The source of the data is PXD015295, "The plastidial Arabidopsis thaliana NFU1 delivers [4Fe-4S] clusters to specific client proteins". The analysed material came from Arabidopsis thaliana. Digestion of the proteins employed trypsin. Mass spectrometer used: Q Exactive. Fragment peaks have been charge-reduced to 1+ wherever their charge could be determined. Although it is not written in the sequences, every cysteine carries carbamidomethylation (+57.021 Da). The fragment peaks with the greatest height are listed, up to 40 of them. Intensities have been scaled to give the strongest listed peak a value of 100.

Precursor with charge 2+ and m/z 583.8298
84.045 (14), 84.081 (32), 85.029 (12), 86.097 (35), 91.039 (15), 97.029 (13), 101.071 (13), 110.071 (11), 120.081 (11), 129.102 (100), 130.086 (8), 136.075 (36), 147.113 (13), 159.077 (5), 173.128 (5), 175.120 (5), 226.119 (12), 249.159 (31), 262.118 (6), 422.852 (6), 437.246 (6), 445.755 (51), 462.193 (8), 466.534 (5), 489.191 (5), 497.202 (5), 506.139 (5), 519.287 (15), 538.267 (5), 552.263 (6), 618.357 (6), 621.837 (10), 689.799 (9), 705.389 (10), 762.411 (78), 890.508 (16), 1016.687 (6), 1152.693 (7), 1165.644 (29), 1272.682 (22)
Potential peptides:
1) LYKGSVSVTGR	0.99
Modifications: none
Calculated mass: 1165.6455 Da
Share of listed intensity explained: 47%
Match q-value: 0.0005
Observed mass: 1165.645 Da
Order not shown by the fragments: L1-Y2, S7-G10
Labelled peaks: 84.081 (imm. K-NH3); 86.097 (imm. L/I); 136.075 (imm. Y); 159.077 (internal TG); 175.120 (y1); 249.159 (a2); 437.246 (y9-NH3^2+); 445.755 (y9^2+); 519.287 (y5); 618.357 (y6); 705.389 (y7); 762.411 (y8); 890.508 (y9)